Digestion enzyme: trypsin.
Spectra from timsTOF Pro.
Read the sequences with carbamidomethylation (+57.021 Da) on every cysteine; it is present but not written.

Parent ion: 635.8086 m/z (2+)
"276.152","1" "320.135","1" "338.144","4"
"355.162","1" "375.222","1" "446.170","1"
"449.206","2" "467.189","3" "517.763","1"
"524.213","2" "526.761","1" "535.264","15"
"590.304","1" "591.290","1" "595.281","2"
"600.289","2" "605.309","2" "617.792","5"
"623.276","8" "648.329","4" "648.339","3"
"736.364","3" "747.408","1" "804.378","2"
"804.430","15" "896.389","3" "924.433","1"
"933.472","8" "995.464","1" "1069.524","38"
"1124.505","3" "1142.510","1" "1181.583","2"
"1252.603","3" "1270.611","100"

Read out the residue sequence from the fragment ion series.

For the precursor at m/z 635.8086 in charge state 2+, the neutral mass is 1269.603 Da.

Take water plus a proton (19.018) as the start and read the y series from the C-terminus:
y2 276.152: +257.134 = possibly A + W, or E + K, or R + T
y3 375.222: +99.070 = V
y5 648.339: +273.117 = possibly C(+57.02) + L/I, or S + W
y6 747.408: +99.069 = V
y7 804.430: +57.022 = G
y8 933.472: +129.042 = E
Subtracting the last y ion from MH+: 337.14 = an unassigned stretch

Beginning at a proton (1.007), read the b ions from the N-terminus:
b 338.144: +337.137 = an unassigned stretch
b 467.189: +129.045 = E
b 524.213: +57.024 = G
b 623.276: +99.063 = V
b 736.364: +113.088 = L/I
b 896.389: +160.025 = C(+57.02)
b 995.464: +99.075 = V
b 1124.505: +129.041 = E
The gap from the last b ion to the whole peptide (MH+, less water) is 128.09, which corresponds to K

Reading, N- to C-terminus: {337.137}EGVLCVEK (unresolved stretches are given as masses). Mass does not tell L from I, so L stands for either.

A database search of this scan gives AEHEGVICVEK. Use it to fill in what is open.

337.137: AEH, 337.139 by calculation
Peptide mass: 1269.602 Da (calculated).

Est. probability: 0.99
Peak assignments:
ion	m/z
y2 +EK	276.15
y3 +V	375.22
y5 +IC	648.34
y6 +V	747.41
y7 +G	804.43
y8 +E	933.47
y10++ +EH	600.29
b3 +AEH	338.14
b4 +E	467.19
b5 +G	524.21
b6 +V	623.28
b7 +I	736.36
b8 +C	896.39
b9 +V	995.46
b10 +E	1124.51
y9-H2O++	526.76
y10-H2O++	591.29
b3-H2O	320.14
a6	595.28
precursor	1270.61